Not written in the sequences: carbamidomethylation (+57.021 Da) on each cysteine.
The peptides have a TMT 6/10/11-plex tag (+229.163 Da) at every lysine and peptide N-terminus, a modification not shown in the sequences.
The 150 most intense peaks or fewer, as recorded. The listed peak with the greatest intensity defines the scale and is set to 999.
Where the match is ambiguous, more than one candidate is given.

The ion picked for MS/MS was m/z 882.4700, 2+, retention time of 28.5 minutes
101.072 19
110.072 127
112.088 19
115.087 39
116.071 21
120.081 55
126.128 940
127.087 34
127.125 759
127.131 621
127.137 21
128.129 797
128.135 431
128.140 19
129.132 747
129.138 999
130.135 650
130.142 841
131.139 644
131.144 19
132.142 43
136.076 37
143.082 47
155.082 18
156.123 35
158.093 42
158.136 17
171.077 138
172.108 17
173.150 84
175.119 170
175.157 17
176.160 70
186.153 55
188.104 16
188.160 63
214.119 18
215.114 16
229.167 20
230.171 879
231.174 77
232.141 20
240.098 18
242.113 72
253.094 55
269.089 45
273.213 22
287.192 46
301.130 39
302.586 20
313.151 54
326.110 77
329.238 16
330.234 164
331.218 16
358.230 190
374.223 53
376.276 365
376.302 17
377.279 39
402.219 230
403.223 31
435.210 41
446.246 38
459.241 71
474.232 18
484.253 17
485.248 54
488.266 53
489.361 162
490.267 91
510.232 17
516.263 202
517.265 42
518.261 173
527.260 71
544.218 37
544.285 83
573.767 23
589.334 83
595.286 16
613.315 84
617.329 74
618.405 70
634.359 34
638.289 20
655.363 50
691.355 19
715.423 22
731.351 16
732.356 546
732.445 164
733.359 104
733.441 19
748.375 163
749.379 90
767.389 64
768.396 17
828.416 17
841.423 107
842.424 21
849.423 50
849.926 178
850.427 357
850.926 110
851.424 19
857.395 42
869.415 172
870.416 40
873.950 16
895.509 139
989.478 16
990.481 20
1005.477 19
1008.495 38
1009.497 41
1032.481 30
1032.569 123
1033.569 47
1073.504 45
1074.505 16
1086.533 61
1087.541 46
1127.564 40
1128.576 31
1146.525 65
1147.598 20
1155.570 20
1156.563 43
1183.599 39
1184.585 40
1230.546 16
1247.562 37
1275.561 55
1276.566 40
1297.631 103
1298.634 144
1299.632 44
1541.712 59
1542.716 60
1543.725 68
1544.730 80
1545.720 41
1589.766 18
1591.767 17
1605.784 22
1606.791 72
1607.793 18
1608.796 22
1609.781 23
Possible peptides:
  QCVDHYNEIK, probability 90%
Modified residues: only the fixed ones; Formula: C71[13C]8H124N18[15N]2O23S; Share of listed intensity explained: 70%; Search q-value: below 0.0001; Species: Mus musculus; Residues the ladder does not order: none
Peak labels: 129.138 (reporter ion), 126.128 (reporter ion), 230.171 (intact tag), 130.142 (reporter ion), 128.129 (reporter ion), 127.125 (reporter ion), 129.132 (reporter ion), 130.135 (reporter ion), 131.139 (reporter ion), 127.131 (reporter ion), 732.356 (b4), 128.135 (reporter ion), 376.276 (y1), 358.230 (b1), 518.261 (b2), 869.415 (b5), 330.234 (a1), 732.445 (y4), 489.361 (y2), 895.509 (y5), 110.072 (imm H), 1032.569 (y6), 841.423 (a5), 733.359 (b4 iso1), 490.267 (a2), 589.334 (a3), 231.174 (intact tag iso1), 617.329 (b3), 618.405 (y3), 1146.525 (b7), 1275.561 (b8), 1033.569 (y6 iso1), 132.142 (reporter ion iso1), 435.210 (b5(2+)), 1276.566 (b8 iso1), 870.416 (b5 iso1), 377.279 (y1 iso1), 136.076 (imm Y), 1247.562 (a8), 544.218 (internal HYNE), 1032.481 (b6), 573.767 (b7(2+)), 715.423 (y4-NH3), 127.137 (reporter ion), 842.424 (a5 iso1), 638.289 (b8(2+)), 1147.598 (y7), 128.140 (reporter ion), 101.072 (imm Q), 131.144 (reporter ion), 873.950 (precursor-NH3(2+))

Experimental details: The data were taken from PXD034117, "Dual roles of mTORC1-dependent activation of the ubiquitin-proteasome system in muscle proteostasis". Sample source (organism): Mus musculus. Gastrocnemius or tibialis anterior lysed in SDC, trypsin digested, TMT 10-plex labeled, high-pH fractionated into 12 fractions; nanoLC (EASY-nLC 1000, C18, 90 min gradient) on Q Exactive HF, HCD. Recorded for this sample: material: skeletal muscle. For digestion, trypsin was used. The instrument used was Q Exactive HF.